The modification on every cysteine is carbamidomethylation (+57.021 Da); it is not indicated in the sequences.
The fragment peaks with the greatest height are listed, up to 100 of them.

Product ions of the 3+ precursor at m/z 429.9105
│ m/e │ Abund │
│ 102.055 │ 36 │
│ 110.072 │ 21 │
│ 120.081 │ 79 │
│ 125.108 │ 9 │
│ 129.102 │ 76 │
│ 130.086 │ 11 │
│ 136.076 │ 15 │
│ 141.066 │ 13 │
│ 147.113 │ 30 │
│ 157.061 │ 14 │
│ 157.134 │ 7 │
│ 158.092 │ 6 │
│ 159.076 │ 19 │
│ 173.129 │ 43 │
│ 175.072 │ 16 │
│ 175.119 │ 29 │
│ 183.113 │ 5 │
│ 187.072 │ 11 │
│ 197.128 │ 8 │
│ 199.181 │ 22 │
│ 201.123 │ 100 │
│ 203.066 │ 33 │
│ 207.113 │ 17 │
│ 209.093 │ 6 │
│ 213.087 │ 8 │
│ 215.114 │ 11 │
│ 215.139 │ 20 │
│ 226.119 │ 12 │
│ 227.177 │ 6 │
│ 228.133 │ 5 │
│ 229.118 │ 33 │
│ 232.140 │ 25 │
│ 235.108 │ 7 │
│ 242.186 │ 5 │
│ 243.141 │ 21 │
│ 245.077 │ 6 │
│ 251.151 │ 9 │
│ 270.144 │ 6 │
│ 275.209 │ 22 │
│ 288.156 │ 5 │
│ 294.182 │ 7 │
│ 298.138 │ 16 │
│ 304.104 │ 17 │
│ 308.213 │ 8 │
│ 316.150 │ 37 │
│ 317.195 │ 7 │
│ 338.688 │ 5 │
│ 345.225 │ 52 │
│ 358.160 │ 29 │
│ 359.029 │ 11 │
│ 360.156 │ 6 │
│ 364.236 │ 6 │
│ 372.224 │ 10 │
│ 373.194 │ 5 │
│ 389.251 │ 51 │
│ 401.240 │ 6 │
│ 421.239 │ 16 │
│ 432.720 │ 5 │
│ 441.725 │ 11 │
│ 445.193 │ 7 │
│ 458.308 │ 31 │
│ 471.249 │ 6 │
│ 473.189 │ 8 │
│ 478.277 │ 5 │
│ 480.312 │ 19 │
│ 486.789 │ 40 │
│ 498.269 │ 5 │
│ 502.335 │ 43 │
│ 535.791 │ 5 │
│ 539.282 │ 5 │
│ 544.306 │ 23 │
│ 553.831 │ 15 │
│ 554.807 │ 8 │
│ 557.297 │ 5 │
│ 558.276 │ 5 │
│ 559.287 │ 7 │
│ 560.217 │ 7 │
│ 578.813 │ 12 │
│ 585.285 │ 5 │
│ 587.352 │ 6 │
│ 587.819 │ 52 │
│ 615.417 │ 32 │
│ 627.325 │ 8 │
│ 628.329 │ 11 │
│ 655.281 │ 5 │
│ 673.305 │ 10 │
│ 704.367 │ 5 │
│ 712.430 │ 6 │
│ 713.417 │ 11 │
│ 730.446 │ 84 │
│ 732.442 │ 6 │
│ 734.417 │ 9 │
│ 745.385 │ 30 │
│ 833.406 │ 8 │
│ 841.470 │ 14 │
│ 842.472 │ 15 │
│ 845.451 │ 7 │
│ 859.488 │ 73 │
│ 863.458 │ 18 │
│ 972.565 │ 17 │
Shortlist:
1. LSDLEDLINKK	0.99
Modifications: none | Formula: C56H98N14O20 | Calculated monoisotopic mass: 1286.7082 Da | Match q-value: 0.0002 | Observed mass: 1286.710 Da
Ion assignments: 201.123 is b2; 730.446 is y6; 129.102 is y1-H2O; 859.488 is y7; 587.819 is y10^2+; 389.251 is y3; 502.335 is y4; 173.129 is a2; 486.789 is y8^2+; 316.150 is b3; 102.055 is imm. E; 229.118 is internal-DL; 203.066 is internal-SD; 615.417 is y5; 147.113 is y1; 358.160 is internal-DLE; 544.306 is y9^2+; 199.181 is internal-LI-CO; 275.209 is y2; 972.565 is y8; 298.138 is b3-H2O; 175.072 is internal-SD-CO; 421.239 is y7-H2O^2+; 842.472 is y7-H2O M+1; 841.470 is y7-H2O; 578.813 is y10-H2O^2+; 713.417 is y6-NH3; 130.086 is y1-NH3; 372.224 is y3-NH3; 673.305 is b6; 473.189 is internal-DLED; 308.213 is y5^2+; 445.193 is internal-SDLE; 471.249 is internal-LEDL; 712.430 is y6-H2O; 245.077 is internal-ED; 227.177 is internal-LI; 183.113 is b2-H2O; 558.276 is b5; 228.133 is internal-IN; 478.277 is y8-NH3^2+; 535.791 is y9-NH3^2+; 288.156 is a3
Further peaks fit a co-eluting peptide: GELKEFEIIGR (3+, m/z 430.91): 175.119 is y1; 187.072 is b2; 232.140 is y2; 345.225 is y3; 458.308 is y4; 557.297 is b5; 587.352 is y5; 734.417 is y6; 833.406 is b7; 863.458 is y7

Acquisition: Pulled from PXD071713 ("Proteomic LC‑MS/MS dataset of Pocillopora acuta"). Species sampled: Pocillopora acuta. The sample: material: whole larvae (pool of 10); time: stage 4 settler. Digestion protease: trypsin. Fragment spectra were generated by HCD and measured on Q Exactive HF.